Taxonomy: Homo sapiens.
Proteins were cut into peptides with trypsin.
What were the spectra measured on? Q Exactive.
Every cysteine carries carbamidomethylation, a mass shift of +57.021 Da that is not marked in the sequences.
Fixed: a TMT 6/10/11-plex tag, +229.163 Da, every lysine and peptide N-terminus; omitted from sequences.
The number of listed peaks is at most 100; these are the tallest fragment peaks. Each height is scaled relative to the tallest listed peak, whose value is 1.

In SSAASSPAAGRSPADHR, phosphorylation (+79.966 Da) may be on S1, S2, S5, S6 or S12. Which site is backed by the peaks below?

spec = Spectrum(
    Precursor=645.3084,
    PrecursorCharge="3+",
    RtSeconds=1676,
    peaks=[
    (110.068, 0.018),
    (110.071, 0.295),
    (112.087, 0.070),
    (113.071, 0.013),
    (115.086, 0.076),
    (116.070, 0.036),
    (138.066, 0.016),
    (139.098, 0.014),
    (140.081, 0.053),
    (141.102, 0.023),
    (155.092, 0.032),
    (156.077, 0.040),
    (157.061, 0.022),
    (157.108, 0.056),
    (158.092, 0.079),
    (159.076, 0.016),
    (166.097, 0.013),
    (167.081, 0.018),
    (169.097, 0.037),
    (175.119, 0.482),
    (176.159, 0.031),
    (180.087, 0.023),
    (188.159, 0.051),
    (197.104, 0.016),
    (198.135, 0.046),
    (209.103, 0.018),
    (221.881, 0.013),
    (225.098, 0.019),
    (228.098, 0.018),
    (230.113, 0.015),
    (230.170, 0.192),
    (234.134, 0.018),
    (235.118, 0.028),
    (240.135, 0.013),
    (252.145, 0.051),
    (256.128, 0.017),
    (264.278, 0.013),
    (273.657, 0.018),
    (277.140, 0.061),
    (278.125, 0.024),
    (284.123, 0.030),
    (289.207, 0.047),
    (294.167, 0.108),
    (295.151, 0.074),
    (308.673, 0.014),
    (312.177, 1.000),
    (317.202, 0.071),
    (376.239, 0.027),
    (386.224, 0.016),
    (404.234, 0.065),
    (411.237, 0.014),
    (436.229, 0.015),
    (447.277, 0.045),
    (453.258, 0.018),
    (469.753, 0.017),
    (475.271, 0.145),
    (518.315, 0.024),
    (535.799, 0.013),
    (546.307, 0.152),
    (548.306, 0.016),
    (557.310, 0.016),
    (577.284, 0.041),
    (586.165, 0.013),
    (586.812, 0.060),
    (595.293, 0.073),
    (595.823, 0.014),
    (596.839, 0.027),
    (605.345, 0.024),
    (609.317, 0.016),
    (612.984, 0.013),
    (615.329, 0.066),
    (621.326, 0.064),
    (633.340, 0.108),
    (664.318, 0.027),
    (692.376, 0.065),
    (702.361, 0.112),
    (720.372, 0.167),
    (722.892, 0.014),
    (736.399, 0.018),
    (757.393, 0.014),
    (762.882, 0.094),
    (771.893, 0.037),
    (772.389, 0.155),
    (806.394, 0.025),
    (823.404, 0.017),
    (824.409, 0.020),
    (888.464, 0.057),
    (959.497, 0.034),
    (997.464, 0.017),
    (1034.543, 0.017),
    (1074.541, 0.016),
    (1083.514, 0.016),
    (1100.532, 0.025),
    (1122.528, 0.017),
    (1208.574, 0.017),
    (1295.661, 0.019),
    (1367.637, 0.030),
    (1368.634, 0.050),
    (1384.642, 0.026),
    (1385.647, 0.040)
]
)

Take b11²⁺ at 586.812, b6 at 720.372 and b8 at 888.464: this evidence fits S12 and not S6. Checked against b11²⁺ at 586.812, b5 at 633.340 and b6 at 720.372: S12 fits, no fit for S5. Judged by b3 at 475.271, b4 at 546.307 and b6 at 720.372, the fit is to S12 and not to S2. The answer is S12, corresponding to SSAASSPAAGRS[Phospho]PADHR.

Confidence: near certain, 99%
Identified fragments:
175.119	y1
312.177	y2
595.293	y5
317.202	b1
404.234	b2
475.271	b3
546.307	b4
633.340	b5
720.372	b6
888.464	b8
959.497	b9
586.812	b11²⁺
157.108	y1-H2O
158.092	y1-NH3
294.167	y2-H2O
295.151	y2-NH3
577.284	y5-H2O
664.318	y6-H3PO4
386.224	b2-H2O
615.329	b5-H2O
702.361	b6-H2O
621.326	b12-H3PO4²⁺
762.882	b15-H3PO4²⁺
289.207	a1
376.239	a2
447.277	a3
518.315	a4
605.345	a5
692.376	a6
141.102	internal PA-CO
159.076	internal SA
169.097	internal PA
230.113	internal SAA
240.135	internal PAA
256.128	internal SPA
284.123	internal PAD
453.258	internal PAAGR
110.071	imm. H
112.087	imm. R-NH3
230.170	tag ion